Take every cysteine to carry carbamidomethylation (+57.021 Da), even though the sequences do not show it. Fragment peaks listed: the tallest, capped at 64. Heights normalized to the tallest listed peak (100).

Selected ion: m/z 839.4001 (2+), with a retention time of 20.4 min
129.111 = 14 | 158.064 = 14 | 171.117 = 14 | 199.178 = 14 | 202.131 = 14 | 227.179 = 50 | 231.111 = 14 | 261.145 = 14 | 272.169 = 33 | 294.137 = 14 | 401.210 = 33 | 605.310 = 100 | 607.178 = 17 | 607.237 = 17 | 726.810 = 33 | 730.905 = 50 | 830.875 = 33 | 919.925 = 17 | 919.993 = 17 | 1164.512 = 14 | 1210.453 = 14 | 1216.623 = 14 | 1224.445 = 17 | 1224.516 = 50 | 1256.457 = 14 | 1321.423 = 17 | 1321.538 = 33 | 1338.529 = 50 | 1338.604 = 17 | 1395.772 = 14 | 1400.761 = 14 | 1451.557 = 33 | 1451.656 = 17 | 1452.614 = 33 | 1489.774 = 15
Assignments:
272.17 → y2+ +PR
401.21 → y3+ +E
605.31 → y5+ +FG
1224.52 → y10+
1338.53 → y11+ +N
227.18 → b2+ +LI
1321.54 → y11-NH3+
199.18 → a2+
830.88 → precursor-NH3++
Possible sequences: {"LIINECSNEFGEPR": "high"}
Elemental formula: C71H112N20O25S
Error: +1.7 ppm
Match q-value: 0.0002
Residues whose order the peaks leave open: E5-E9, F10-G11, P13-R14

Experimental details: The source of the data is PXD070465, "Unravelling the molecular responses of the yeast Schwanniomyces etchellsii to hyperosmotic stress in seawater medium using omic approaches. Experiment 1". Experimental condition: organism: Schwanniomyces etchellsii; strain: CECT 11406; material: yeast cells. Digestion was done with trypsin. The instrument was TripleTOF 6600+.